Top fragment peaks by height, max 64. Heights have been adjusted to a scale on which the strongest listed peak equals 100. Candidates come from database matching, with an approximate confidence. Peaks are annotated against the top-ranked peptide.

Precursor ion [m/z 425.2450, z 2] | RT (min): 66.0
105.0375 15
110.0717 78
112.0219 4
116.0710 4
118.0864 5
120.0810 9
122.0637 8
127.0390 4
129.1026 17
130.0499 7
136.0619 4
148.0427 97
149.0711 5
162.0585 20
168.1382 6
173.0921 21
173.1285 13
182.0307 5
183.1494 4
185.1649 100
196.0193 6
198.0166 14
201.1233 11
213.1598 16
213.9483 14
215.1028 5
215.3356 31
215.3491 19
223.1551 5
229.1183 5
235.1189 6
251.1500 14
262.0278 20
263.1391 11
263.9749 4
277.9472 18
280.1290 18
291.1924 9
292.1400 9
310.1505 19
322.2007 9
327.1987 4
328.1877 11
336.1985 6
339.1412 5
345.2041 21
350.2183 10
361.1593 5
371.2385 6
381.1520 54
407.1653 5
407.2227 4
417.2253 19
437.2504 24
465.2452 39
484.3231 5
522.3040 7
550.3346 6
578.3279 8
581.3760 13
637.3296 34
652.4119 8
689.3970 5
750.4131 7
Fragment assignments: nothing assigned
Proposed sequence: no reliable match

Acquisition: Organism: Arabidopsis thaliana. The sample: strain: Col-0; material: leaf (rosette); genotype: wild type; time: 6 weeks; extract: TCA/acetone extract, SCX peptide enrichment. Cleaved with trypsin. Source instrument: Q Exactive HF-X.